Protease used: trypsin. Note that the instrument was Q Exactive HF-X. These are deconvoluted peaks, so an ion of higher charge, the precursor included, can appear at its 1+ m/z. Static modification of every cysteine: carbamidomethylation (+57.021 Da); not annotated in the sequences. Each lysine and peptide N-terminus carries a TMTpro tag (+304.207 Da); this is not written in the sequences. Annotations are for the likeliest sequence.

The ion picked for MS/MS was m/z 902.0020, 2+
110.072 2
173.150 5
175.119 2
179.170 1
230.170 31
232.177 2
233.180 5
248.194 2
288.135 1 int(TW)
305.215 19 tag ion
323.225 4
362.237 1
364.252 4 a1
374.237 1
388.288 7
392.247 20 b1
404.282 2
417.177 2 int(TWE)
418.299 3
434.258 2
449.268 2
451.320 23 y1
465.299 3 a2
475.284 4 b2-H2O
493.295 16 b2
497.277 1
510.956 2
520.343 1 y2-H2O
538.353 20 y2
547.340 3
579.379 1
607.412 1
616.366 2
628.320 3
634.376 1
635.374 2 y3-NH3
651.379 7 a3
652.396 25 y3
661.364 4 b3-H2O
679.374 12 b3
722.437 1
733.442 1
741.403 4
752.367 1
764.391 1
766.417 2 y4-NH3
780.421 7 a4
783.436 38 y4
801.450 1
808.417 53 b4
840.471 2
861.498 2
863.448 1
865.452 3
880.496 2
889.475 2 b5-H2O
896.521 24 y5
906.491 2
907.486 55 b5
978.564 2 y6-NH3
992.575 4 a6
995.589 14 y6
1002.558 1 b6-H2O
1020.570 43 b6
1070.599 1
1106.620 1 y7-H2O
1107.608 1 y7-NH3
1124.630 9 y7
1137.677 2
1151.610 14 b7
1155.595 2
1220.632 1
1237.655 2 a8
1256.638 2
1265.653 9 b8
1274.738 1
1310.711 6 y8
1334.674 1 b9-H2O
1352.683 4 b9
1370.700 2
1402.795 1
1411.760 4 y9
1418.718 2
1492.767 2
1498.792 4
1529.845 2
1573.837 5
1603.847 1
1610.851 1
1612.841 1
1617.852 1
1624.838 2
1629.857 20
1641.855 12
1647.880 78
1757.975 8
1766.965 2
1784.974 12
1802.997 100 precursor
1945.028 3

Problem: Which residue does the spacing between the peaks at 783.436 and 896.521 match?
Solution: Observed difference: 113.085. Matching residue: leucine or isoleucine (L/I). Residue mass: 113.084.

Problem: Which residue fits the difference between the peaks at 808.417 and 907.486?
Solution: Taking the difference yields 99.069, in agreement with valine (V), residue mass 99.068.

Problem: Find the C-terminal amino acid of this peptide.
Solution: Lysine, written K.

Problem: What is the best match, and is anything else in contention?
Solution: STWEVIMNSK - secure, 99%

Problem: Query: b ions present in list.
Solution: b1, b2, b3, b4, b5, b6, b7, b8 and b9.